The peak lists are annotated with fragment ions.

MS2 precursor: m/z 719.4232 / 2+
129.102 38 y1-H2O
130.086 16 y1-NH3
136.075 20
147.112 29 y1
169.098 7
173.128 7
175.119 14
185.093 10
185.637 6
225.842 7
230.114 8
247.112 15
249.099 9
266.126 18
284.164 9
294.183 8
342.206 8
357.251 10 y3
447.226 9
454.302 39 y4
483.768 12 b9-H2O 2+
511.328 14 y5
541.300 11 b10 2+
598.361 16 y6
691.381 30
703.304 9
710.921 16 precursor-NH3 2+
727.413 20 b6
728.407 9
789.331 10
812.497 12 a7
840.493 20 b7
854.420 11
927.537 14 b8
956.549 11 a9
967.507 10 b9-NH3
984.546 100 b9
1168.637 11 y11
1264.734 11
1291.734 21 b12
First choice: LRETLNISGPPLK 99%
Formula: C64H112N18O19
Theoretical neutral mass: 1436.8351 Da
Precursor error: -2.3 ppm
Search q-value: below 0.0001
Observed mass: 1436.832 Da
Residues the ladder does not order: L1-R2, E3-N6, P11-L12

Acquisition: The biological material was derived from Homo sapiens. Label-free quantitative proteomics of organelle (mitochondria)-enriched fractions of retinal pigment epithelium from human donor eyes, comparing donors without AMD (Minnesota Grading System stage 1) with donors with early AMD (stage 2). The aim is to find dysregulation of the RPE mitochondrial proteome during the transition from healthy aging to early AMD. Recorded for this sample: material: retinal pigment epithelium, organelle-enriched fraction; clinical group: early AMD (Minnesota Grading System stage 2). Proteolysis was carried out with trypsin. Mass spectrometer: Orbitrap Fusion Lumos.